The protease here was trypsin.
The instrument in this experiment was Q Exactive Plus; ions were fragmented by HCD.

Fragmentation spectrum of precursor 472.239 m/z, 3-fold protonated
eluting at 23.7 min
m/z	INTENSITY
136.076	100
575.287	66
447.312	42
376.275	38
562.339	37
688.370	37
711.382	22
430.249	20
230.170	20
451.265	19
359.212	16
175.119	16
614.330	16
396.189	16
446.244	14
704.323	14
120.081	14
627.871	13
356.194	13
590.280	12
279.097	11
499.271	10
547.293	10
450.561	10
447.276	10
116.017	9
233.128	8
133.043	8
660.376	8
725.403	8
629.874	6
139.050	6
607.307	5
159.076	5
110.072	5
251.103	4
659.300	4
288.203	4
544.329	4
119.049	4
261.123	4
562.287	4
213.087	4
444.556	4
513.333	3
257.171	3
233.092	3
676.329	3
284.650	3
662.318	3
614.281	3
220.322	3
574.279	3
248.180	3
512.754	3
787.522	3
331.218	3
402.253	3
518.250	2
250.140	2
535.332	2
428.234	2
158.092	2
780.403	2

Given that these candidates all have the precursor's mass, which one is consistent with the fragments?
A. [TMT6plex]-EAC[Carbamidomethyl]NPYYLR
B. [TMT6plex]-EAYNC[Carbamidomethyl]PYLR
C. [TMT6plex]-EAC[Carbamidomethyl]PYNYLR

Result: A, [TMT6plex]-EAC[Carbamidomethyl]NPYYLR. Counting the matched b and y ions gives 10 for A, 5 for B and 6 for C.

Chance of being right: 0.99
Ion assignments:
* 133.043 = immonium C(cam)
* 136.076 = immonium Y
* 158.092 = y1-NH3
* 175.119 = y1
* 230.170 = cleaved tag
* 288.203 = y2
* 331.218 = a1
* 356.194 = y5²⁺
* 359.212 = b1
* 402.253 = a2
* 430.249 = b2
* 451.265 = y3
* 562.287 = a3
* 590.280 = b3
* 614.330 = y4
* 676.329 = a4
* 704.323 = b4
* 711.382 = y5
Likely co-fragmented peptide: [TMT6plex]-ESEIYDAK[TMT6plex] [z=3] - y1 376.275, b2 446.244, y2 447.312, y3 562.339, b3 575.287, b4 688.370, y4 725.403